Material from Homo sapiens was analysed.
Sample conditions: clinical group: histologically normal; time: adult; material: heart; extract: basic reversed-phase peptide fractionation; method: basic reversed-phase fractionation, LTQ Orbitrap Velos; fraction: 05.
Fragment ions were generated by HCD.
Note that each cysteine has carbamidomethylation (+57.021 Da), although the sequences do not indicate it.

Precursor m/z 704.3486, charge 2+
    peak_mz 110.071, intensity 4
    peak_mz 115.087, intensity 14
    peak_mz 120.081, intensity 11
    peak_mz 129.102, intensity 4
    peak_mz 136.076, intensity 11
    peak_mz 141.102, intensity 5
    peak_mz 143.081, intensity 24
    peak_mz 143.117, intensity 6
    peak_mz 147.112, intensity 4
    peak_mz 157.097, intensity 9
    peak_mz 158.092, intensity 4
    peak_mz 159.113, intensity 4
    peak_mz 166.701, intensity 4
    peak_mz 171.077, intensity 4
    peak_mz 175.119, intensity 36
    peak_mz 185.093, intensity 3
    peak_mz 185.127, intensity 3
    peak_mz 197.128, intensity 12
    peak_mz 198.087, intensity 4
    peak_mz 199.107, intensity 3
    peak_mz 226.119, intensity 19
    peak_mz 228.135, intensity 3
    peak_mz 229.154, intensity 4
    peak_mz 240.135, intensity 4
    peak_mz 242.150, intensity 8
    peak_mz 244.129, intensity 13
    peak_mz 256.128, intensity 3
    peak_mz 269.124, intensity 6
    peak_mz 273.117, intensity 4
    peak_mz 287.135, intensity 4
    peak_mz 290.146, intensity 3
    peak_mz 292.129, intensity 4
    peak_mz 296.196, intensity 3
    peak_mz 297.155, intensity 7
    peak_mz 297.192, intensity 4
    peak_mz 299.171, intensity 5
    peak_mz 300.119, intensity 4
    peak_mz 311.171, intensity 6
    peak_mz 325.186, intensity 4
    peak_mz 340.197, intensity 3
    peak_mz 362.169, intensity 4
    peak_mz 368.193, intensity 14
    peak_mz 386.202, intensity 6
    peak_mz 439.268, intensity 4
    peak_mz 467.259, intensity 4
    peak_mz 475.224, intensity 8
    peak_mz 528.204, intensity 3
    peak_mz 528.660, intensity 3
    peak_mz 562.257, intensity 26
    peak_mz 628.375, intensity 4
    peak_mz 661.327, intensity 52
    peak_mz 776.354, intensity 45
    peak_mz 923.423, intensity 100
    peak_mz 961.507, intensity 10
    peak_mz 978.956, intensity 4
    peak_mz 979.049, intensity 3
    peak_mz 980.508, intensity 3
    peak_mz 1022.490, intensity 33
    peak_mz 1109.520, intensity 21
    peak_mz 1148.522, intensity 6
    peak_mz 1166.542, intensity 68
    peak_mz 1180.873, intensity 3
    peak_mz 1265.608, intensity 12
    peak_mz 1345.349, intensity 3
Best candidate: AAVGSVFDVSNADR
Reliability: high, 99%
Formula: C59H94N18O22; Matched intensity: 77%; Organism: Homo sapiens; Measured neutral mass: 1406.683 Da; Stretches of unproven order: N11-A12
Peak annotations:
923.42 y8+
1166.54 y11+
661.33 y6+
776.35 y7+
175.12 y1+
1022.49 y9+
562.26 y5+
143.08 b2+
1109.52 y10+
226.12 VGS-H2O internal
115.09 a2+
368.19 b5-H2O+
244.13 VGS internal
1265.61 y12+
120.08 immonium F
157.10 VG internal
242.15 b3+
475.22 y4+
386.20 b5+
1148.52 y11-H2O+
299.17 b4+
158.09 y1-NH3+
467.26 b6-H2O+
273.12 y2-NH3+
362.17 VFD internal
129.10 VG-CO internal
290.15 y2+
228.14 AVG internal